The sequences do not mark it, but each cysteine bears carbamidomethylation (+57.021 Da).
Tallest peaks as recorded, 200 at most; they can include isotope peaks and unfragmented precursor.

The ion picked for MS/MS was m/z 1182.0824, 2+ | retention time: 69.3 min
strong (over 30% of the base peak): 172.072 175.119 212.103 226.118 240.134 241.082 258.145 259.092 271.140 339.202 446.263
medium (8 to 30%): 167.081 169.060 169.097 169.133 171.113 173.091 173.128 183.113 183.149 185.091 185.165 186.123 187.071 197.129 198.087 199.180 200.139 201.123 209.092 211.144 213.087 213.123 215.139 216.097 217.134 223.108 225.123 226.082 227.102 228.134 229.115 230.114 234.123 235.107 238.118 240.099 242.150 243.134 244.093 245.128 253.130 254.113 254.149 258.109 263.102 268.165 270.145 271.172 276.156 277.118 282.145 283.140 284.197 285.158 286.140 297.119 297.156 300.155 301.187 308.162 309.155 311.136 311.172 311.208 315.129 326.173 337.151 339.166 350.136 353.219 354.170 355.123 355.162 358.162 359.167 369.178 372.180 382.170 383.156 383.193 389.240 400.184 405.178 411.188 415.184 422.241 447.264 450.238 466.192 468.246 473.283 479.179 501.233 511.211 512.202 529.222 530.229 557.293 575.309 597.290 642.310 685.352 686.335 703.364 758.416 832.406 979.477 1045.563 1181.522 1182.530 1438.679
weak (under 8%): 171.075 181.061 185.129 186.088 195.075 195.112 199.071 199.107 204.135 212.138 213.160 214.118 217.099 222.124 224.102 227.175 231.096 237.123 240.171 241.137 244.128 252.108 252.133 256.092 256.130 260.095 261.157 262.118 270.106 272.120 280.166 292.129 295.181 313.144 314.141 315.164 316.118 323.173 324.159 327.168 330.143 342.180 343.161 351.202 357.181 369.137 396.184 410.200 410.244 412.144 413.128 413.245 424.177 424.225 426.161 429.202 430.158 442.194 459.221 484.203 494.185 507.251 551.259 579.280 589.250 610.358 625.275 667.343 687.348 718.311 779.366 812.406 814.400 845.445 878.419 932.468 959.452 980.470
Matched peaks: 276.16 = y2 +EK, 389.24 = y3 +L, 446.26 = y4 +G, 575.31 = y5 +E, 703.36 = y6 +Q, 832.41 = y7 +E, 979.48 = y8 +F, 1438.68 = y13, 172.07 = b2 +NG, 271.14 = b3 +V, 400.18 = b4 +E, 529.22 = b5 +E, 642.31 = b6 +I, 258.15 = y2-H2O, 557.29 = y5-H2O, 685.35 = y6-H2O, 686.34 = y6-NH3, 814.40 = y7-H2O, 253.13 = b3-H2O, 254.11 = b3-NH3, 382.17 = b4-H2O, 383.16 = b4-NH3, 511.21 = b5-H2O, 512.20 = b5-NH3, 501.23 = a5, 228.13 = int(GLG), 282.15 = int(EGL-H2O), 284.20 = int(ILG), 286.14 = int(GVE), 297.12 = int(QEG-H2O), 300.16 = int(EGL), 315.13 = int(QEG), 315.16 = int(GLGS), 350.14 = int(SDF), 358.16 = int(VEE), 372.18 = int(EEI), 405.18 = int(FEQ), 415.18 = int(GVEE), 429.20 = int(EGLE), 479.18 = int(SDFE), 447.26 = y4 13C, 530.23 = b5 13C
Sequences that fit:
1. NGVEEILGLGSLSDFEQEGLEK - very high, 99%
Modified residues: none; Precursor error: -1.6 ppm; Intensity explained: 30%; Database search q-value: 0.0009; Neutral mass: 2362.150 Da; Residues whose order the peaks leave open: N1-G2, L7-L9, G10-D14, E21-K22

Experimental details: enzyme=trypsin. For these spectra the fragmentation method was HCD.